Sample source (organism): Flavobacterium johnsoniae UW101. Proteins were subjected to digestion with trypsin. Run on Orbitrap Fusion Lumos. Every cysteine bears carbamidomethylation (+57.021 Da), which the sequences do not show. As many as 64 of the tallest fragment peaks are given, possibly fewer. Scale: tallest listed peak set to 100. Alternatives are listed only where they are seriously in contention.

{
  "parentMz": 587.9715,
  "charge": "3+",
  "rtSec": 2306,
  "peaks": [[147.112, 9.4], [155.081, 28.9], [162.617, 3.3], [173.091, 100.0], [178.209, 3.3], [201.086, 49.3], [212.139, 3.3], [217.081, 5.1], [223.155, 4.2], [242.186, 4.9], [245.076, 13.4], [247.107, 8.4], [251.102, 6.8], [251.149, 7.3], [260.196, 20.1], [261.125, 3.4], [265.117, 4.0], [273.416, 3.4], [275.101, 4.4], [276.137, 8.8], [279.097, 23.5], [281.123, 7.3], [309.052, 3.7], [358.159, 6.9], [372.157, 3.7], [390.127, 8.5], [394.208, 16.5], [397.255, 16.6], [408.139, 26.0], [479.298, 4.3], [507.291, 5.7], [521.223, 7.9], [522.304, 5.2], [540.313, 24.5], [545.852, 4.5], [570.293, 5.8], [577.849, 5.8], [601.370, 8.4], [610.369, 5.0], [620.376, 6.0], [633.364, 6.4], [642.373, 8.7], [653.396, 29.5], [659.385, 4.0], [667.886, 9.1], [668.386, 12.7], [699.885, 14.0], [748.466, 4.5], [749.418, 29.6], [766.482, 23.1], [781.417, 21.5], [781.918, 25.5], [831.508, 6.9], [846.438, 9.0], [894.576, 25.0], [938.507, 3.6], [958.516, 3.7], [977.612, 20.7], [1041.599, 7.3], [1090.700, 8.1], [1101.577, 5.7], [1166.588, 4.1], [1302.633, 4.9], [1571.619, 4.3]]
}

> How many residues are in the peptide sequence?
A total of 14 residues.

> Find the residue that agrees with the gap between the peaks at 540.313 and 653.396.
Observed 113.083, residue mass 113.084, matched to leucine or isoleucine (L/I).

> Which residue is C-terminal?
That is lysine (K).

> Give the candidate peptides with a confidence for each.
AEYDELM(+15.99)KLIE(+14.02)HLK (90%)

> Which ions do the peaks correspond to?
147.112 y1, 173.091 a2, 201.086 b2, 217.081 internal DE-CO, 223.155 internal HL-CO, 242.186 y2-H2O, 245.076 internal DE, 251.102 internal YD-CO, 251.149 internal HL, 260.196 y2, 261.125 internal LM(+15.99), 276.137 internal M(+15.99)K, 279.097 internal YD, 281.123 internal E(+14.02)H, 358.159 internal DEL, 390.127 internal EYD-H2O, 394.208 internal IE(+14.02)H, 397.255 y3, 408.139 internal EYD, 507.291 internal LIE(+14.02)H, 521.223 internal YDEL, 522.304 y4-H2O, 540.313 y4, 545.852 y9-CH4SO^2, 577.849 y9^2, 610.369 y10-CH4SO^2, 633.364 y10-H2O^2, 642.373 y10^2, 653.396 y5, 667.886 y11-CH4SO^2, 668.386 y11-CH4SO^2+i, 699.885 y11^2, 748.466 y6-H2O, 749.418 y12-CH4SO^2, 766.482 y6, 781.417 y12^2, 781.918 y12^2+i, 894.576 y7, 977.612 y8-CH4SO, 1090.700 y9-CH4SO